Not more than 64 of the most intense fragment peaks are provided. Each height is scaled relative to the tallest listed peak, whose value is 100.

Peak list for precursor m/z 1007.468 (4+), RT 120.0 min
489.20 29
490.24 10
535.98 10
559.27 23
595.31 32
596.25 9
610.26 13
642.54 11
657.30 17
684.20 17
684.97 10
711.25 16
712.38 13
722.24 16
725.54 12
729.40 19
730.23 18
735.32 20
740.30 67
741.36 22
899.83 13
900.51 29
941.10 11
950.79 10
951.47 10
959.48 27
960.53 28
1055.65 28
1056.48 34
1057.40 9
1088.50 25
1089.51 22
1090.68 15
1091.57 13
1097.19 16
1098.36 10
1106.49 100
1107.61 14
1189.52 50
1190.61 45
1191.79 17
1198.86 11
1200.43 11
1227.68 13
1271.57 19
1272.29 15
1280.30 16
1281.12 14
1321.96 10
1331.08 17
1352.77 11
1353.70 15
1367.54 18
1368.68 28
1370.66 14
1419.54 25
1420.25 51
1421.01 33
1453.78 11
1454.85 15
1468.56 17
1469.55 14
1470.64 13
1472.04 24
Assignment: [+229.1629]-SATPATDGSATPATDGSVTPATDGSITPATDGSVT[+79.9663]PATDR, probability 0.90
Modified residues: a TMT 6/10/11-plex tag on the N-terminus and phosphorylation on T35
Molecular formula: C159[13C]4H266N44[15N]O71P
Explained intensity: 42%
Bond coverage: 10 of 39
Protein: CaM kinase-like vesicle-associated protein (Camkv, Q3UHL1)
Observed mass: 4025.843 Da
Order not shown by the fragments: S1-T3, P4-A5, T6-A10, P12-D15, G16-T19, P20-I26, P28-V34, P36-R40
Peak labels: 559.27 y5 | 740.30 y6 | 1367.54 y13 | 1468.56 y14 | 1055.65 y21 2+ | 1227.68 y25 2+ | 1419.54 y29 2+ | 489.20 b3 | 657.30 b5 | 1088.50 b10 | 1189.52 b11 | 595.31 b11 2+ | 1280.30 b26 2+ | 1331.08 b27 2+ | 722.24 y6-H2O | 1106.49 y22 2+ or y23-H3PO4 2+ | 490.24 b3 M+1 | 1190.61 b11 M+1 | 1469.55 y14 M+1

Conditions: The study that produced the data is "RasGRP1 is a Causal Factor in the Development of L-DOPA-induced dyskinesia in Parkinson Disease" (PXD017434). The biological material was derived from Mus musculus. Sample conditions: material: striatum; treatment: L-DOPA; extract: phosphopeptide enrichment (Fe-NTA). Proteins were cut into peptides with trypsin. The instrument in this experiment was Orbitrap Fusion; ions were fragmented by CID. Fragment masses are of low resolution, good to about 0.5 m/z.